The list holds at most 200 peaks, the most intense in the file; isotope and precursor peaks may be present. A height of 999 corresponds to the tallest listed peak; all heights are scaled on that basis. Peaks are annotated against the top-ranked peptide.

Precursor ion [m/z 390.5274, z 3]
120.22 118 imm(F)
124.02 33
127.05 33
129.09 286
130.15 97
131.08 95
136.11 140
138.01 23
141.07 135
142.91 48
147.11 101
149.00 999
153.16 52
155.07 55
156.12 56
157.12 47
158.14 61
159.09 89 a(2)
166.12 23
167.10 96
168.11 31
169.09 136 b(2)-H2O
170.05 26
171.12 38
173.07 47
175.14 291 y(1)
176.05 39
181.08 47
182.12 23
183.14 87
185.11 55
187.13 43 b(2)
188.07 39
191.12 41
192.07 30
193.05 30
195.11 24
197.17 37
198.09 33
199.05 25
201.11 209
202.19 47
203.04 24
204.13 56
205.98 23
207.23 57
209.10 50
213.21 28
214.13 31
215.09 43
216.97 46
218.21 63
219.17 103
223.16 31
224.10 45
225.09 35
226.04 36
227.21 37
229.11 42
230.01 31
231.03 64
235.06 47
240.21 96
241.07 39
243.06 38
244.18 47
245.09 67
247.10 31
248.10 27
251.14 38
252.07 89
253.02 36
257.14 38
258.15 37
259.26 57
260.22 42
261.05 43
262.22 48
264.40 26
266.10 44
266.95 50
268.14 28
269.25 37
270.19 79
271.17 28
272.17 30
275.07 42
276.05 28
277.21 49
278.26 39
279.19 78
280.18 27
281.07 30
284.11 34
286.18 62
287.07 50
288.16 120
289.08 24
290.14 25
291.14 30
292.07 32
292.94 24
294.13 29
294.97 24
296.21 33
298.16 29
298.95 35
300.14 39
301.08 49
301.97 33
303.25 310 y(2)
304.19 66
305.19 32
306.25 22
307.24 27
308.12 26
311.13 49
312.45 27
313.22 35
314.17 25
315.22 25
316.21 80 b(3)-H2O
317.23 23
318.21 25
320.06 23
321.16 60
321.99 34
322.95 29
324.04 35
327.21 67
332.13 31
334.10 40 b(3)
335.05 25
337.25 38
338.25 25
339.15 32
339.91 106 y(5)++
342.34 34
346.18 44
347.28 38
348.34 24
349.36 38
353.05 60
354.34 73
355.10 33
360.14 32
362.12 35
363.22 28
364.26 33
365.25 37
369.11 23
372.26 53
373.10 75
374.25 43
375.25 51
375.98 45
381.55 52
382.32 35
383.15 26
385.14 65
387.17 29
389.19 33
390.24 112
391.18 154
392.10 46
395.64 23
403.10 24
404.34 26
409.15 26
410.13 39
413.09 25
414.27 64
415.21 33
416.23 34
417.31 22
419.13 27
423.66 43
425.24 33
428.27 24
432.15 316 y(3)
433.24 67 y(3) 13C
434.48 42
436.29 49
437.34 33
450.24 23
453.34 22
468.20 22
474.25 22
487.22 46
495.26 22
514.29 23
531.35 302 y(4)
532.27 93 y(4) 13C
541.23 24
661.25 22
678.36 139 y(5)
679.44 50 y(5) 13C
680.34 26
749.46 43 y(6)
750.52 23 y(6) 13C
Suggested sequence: EGM[+15.9949]SAFVEKR 0.99
Mass error: +4.9 ppm
Intensity explained: 20%
Protein match: Enoyl-CoA hydratase, mitochondrial (Echs1, P14604)
Taxon: Rattus norvegicus

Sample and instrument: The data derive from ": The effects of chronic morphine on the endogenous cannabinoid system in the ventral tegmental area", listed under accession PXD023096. The biological material was derived from Rattus norvegicus. Recorded for this sample: strain: Sprague Dawley; material: ventral tegmental area tissue; extract: RIPA lysate, SDS-PAGE in-gel trypsin digest. The mass spectrometer used for acquisition was Orbitrap Fusion Lumos. Low-resolution MS/MS; allow 0.5 m/z on fragment masses.